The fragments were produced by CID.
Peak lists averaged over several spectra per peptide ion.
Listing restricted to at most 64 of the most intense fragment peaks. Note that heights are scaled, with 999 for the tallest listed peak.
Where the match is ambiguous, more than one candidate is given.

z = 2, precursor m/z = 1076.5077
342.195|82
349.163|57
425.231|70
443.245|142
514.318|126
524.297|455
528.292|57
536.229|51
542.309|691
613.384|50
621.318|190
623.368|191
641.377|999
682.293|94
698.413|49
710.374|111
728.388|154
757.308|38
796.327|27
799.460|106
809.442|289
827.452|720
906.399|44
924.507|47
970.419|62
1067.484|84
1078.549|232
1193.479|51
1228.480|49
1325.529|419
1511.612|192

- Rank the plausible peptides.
  LVETVVWPTDDTNFGESKD
Estimated confidence: 0.99
Alternatives: none

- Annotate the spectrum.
  342.20,b3
349.16,y3
425.23,b4-H2O
443.25,b4
514.32,a5
524.30,b5-H2O
542.31,b5
613.38,a6
623.37,b6-H2O
641.38,b6
682.29,y6
796.33,y7
799.46,a7
809.44,b7-H2O
827.45,b7
924.51,b8
970.42,y17(2+)
1067.48,parent-H2O(2+)
1228.48,y11
1325.53,y12
1511.61,y13

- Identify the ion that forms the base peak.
  At m/z 641.377 the ion is b6, which denotes the first 6 residues (LVETVV), charge 1+.

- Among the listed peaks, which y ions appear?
  y3, y6, y7, y11, y12, y13 and y17.